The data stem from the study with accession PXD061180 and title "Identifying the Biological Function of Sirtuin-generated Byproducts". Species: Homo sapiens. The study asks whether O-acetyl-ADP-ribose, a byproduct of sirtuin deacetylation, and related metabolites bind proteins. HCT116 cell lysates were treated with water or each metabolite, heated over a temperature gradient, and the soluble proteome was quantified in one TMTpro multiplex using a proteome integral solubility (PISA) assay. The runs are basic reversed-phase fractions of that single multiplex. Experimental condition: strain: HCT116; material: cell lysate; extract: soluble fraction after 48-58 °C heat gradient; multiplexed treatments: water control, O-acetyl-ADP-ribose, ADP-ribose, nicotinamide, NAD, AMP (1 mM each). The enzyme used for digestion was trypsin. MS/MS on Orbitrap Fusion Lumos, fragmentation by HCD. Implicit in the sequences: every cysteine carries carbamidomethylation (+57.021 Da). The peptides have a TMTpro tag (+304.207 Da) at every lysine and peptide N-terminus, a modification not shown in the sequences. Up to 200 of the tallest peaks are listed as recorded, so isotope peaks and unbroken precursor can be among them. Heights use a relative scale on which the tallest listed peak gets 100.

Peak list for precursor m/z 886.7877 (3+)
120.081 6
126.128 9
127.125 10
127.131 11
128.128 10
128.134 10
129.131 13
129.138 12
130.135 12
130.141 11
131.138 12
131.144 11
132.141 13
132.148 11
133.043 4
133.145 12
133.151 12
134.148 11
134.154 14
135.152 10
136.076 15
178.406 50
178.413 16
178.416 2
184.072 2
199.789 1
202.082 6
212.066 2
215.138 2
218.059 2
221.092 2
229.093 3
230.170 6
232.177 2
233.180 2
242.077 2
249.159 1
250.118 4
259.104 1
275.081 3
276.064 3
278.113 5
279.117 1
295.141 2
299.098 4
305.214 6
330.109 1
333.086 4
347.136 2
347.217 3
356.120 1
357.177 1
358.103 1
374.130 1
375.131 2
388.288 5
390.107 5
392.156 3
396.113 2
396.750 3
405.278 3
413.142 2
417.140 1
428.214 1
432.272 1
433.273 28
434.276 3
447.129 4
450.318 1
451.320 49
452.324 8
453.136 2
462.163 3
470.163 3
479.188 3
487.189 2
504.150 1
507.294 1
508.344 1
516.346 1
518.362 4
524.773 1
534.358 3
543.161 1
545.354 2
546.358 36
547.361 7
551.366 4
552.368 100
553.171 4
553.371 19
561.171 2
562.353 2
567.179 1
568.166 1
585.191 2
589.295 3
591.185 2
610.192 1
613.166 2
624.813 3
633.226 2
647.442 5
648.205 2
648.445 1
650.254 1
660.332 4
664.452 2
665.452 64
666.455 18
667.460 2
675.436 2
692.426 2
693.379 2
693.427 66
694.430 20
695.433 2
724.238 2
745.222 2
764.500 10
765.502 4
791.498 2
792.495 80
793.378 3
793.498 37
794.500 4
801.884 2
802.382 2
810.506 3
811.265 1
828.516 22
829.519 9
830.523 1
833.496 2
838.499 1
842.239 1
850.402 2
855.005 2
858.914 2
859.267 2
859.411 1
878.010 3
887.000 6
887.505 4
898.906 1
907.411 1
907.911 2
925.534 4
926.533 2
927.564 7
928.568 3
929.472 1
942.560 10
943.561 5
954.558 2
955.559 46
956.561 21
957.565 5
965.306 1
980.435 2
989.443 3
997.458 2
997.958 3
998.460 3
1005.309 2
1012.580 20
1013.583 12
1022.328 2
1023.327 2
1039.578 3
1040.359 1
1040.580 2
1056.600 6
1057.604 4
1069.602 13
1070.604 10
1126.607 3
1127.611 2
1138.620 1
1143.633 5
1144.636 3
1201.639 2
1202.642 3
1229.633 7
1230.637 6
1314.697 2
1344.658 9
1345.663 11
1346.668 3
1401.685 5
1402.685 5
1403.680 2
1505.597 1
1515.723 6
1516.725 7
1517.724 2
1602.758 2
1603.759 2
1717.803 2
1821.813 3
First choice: QLFVYGGCDGNSNNYLTK
Confidence: 99%
Formula: C105[13C]14H182N26[15N]4O36S; Calculated monoisotopic mass: 2657.3405 Da; Share of listed intensity explained: 82%; Bonds covered: 17 of 17; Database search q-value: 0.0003; Source protein: Kunitz-type protease inhibitor 2 (SPINT2, O43291); Organism: Homo sapiens; Observed mass: 2657.341 Da; Cleavage: one end was not made by the enzyme; Residues the ladder does not order: none
Ions assigned: y1 (451.320), y2 (552.368), y3 (665.452), y4 (828.516), y5 (942.560), y6 (1056.600), y7 (1143.633), y9 (1314.697), b1 (433.273), b2 (546.358), b3 (693.427), b4 (792.495), b5 (955.559), b6 (1012.580), b7 (1069.602), b8 (1229.633), b9 (1344.658), b10 (1401.685), b11 (1515.723), b12 (1602.758), y2-H2O (534.358), y3-H2O (647.442), y4-H2O (810.506), y5-NH3 (925.534), y6-NH3 (1039.578), y7-NH3 (1126.607), a1 (405.278), a2 (518.362), a4 (764.500), a5 (927.564), a8 (1201.639), int. NS-H2O (184.072), int. NS (202.082), int. LT (215.138), int. GC (218.059), int. YG (221.092), int. NN (229.093), int. NY-CO (250.118), int. GNS (259.104), int. GGC (275.081), int. CD (276.064), int. NY (278.113), int. GCD (333.086), int. DGNS (374.130), int. GGCD (390.107), int. NNY (392.156), int. CDGN (447.129), int. SNNY (479.188), immonium F (120.081), immonium C(cam) (133.043), immonium Y (136.076), tag ion (305.214), reporter ion (126.128), reporter ion (127.125), reporter ion (127.131), reporter ion (128.128), reporter ion (128.134), reporter ion (129.131), reporter ion (129.138), reporter ion (130.135), reporter ion (130.141), reporter ion (131.138), reporter ion (131.144), reporter ion (132.141), reporter ion (132.148), reporter ion (133.145), reporter ion (133.151), reporter ion (134.148), reporter ion (134.154), reporter ion (135.152), int. NY 13C (279.117), b1 13C (434.276), y1 13C (452.324), b2 13C (547.361), y2 13C (553.371), y3-H2O 13C (648.445), y3 13C (666.455), y3 13C2 (667.460), b3 13C (694.430), b3 13C2 (695.433), a4 13C (765.502), b4 13C (793.498), b4 13C2 (794.500), y4 13C (829.519), y4 13C2 (830.523), y5-NH3 13C (926.533), a5 13C (928.568), y5 13C (943.561), b5 13C (956.561), b5 13C2 (957.565), b6 13C (1013.583), y6-NH3 13C (1040.580), y6 13C (1057.604), b7 13C (1070.604), y7-NH3 13C (1127.611), y7 13C (1144.636), a8 13C (1202.642), b8 13C (1230.637), b9 13C (1345.663), b9 13C2 (1346.668), b10 13C (1402.685), b10 13C2 (1403.680), b11 13C (1516.725), b11 13C2 (1517.724), b12 13C (1603.759)